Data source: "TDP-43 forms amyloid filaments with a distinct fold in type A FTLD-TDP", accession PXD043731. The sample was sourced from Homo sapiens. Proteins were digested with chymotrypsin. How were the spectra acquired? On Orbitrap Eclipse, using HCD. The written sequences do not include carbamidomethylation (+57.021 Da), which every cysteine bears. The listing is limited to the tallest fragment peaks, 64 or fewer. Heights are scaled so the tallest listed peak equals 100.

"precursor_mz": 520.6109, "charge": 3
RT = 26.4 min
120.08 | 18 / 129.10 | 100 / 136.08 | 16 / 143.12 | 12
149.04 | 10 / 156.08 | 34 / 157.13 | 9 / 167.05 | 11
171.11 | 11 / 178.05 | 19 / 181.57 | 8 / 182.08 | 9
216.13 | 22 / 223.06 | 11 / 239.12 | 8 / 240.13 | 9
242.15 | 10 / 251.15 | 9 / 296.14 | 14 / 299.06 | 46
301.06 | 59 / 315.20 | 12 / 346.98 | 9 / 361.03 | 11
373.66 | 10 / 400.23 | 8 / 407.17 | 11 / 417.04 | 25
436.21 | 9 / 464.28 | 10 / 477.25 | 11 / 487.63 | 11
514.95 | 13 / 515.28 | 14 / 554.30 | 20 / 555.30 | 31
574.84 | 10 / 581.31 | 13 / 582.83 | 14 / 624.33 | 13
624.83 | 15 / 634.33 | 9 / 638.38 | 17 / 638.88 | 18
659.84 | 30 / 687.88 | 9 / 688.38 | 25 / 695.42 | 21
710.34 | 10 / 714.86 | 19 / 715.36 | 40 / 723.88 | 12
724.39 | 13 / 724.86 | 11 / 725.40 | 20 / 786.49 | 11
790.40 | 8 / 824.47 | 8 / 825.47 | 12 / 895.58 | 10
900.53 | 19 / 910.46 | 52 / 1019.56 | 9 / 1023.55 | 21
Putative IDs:
1) IQASHITVERKDY: 0.99
Monoisotopic mass: 1558.8104 Da
Precursor mass error: +0.3 ppm
Matched intensity: 24%
Bonds covered: 8 of 12
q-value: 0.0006
Fragment assignments: immonium Y 136.08 | y1 182.08 | b2 242.15 | int ASH 296.14 | int RKD 400.23 | y4 581.31 | y10²⁺ 624.33 | y11²⁺ 659.84 | y5 710.34 | y12-H2O²⁺ 714.86 | y12-NH3²⁺ 715.36 | y12²⁺ 723.88 | y7 910.46 | y8 1023.55